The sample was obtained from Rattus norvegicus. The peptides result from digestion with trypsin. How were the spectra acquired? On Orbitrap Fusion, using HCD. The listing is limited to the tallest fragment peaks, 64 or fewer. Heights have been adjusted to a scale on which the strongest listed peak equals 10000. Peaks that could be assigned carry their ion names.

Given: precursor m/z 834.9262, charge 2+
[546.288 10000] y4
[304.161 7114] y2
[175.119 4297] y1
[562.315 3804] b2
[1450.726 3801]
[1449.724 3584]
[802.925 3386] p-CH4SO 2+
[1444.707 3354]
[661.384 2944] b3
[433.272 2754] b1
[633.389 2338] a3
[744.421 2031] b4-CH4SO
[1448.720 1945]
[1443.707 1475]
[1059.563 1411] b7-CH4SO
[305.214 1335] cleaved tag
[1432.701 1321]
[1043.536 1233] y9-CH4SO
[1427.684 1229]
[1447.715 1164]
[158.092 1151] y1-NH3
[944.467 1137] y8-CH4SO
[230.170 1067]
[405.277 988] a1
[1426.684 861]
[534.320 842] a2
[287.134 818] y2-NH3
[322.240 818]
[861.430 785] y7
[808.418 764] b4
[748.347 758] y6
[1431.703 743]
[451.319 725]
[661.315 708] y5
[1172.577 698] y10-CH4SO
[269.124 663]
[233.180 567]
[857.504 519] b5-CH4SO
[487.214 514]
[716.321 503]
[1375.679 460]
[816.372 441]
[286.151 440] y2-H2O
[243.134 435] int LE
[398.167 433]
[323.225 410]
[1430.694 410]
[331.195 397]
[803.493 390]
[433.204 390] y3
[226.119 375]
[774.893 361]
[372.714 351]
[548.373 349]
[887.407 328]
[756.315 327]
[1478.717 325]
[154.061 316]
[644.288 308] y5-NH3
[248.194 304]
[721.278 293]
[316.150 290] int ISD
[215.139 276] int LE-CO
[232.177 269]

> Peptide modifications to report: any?
Yes. The peptide carries the following: a TMTpro tag on the N-terminus and oxidation on M4.

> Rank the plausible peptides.
[TMTpro]-QEVM[Oxidation]ISDLEER
P(correct): 0.99

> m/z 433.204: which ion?
Peak at m/z 433.204, assigned y3: the last 3 residues (EER), charge 1+.